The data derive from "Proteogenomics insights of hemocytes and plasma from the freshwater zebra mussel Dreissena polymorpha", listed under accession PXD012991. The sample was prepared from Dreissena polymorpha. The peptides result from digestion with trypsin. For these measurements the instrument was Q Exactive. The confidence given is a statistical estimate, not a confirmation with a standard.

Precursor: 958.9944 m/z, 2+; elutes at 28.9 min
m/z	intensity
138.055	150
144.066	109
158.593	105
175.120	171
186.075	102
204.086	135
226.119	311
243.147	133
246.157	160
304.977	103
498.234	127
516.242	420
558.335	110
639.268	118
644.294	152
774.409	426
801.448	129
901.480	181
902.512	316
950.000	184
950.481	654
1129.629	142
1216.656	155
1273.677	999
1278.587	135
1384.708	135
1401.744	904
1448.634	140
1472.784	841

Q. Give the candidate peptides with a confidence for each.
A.
1. DSNKAQGSNLKSELAQAR, 99%

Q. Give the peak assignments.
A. y1 = 175.120; internal NK = 243.147; y2 = 246.157; b5-H2O = 498.234; b5 = 516.242; y5 = 558.335; b6 = 644.294; y7 = 774.409; y17^2+ = 901.480; y8 = 902.512; prec-H2O^2+ = 950.000; prec-NH3^2+ = 950.481; y10 = 1129.629; y11 = 1216.656; y12 = 1273.677; y13-NH3 = 1384.708; y13 = 1401.744; y14 = 1472.784

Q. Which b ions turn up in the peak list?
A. b5 and b6.

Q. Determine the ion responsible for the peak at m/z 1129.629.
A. The ion y10 accounts for m/z 1129.629: the last 10 residues (NLKSELAQAR), charge 1+.